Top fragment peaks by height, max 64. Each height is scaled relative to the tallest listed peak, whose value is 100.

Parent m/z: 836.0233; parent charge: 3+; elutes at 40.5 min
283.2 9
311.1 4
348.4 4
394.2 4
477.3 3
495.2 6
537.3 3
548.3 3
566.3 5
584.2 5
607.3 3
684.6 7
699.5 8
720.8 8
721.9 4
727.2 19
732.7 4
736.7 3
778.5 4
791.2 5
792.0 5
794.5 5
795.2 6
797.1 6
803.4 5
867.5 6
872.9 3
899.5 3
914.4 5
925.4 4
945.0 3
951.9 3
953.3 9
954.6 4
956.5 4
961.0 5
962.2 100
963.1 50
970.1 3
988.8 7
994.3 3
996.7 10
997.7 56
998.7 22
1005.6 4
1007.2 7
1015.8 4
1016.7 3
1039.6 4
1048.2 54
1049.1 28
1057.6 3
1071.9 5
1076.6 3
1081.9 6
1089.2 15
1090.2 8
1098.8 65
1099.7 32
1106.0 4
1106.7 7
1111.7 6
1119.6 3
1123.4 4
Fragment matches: 962.2 -> y16^2, 1098.8 -> y19^2, 997.7 -> y17^2, 1048.2 -> y18^2, 996.7 -> y8, 953.3 -> y16-18^2, 283.2 -> a2, 1111.7 -> y9, 867.5 -> y7, 1015.8 -> b17^2, 348.4 -> y3, 778.5 -> b7-18, 477.3 -> y4
Rank 1: M[Dioxidation]FTTAPDQVDKEDEDFQESNK (very likely, 85%)
Modifications: dioxidation on M1
Theoretical neutral mass: 2505.0489 Da
Error: -0.3 ppm
Bond coverage: 9 of 20
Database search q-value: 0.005
From protein: Ceruloplasmin (CP, P00450)
Organism: Homo sapiens
Observed mass: 2505.048 Da

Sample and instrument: The analysed material came from Homo sapiens. Recorded for this sample: material: blood plasma, immunodepleted of 14 abundant proteins. Protease used: trypsin. Spectra were recorded on LTQ Orbitrap Elite using CID fragmentation. Fragments were measured at unit resolution, so match them within 0.5 m/z.